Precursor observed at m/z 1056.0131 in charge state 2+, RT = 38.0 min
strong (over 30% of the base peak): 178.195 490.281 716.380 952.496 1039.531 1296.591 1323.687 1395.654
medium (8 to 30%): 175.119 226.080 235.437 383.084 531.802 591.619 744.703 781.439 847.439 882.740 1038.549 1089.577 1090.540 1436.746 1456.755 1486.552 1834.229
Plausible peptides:
1. AEGSMAQLPHHHVPEPAFR 90%
Modified residues: none | Intensity explained: 48% | Bond coverage: 8 of 18 | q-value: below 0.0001 | From protein: Rho guanine nucleotide exchange factor 37 (ARHGEF37, A1IGU5) | Protein positions: 439-457 | Measured neutral mass: 2110.012 Da | Order taken from the database: A1-Q7, P9-H10, P14-E15, P16-F18
Peak labels: {"y11": 1323.687, "y6": 716.380, "y4": 490.281, "y8": 952.496, "b13": 1395.654, "b12": 1296.591, "y9": 1089.577, "y12": 1436.746, "y1": 175.119}

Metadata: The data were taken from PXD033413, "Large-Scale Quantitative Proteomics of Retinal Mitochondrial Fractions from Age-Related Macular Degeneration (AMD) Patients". Organism of origin: Homo sapiens. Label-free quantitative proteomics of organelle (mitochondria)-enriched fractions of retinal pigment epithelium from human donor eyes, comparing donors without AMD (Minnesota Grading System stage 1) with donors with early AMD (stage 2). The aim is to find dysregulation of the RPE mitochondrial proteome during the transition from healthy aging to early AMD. Conditions of this sample: material: retinal pigment epithelium, organelle-enriched fraction; clinical group: no AMD (Minnesota Grading System stage 1). Digestion: trypsin. Spectra from Orbitrap Fusion Lumos.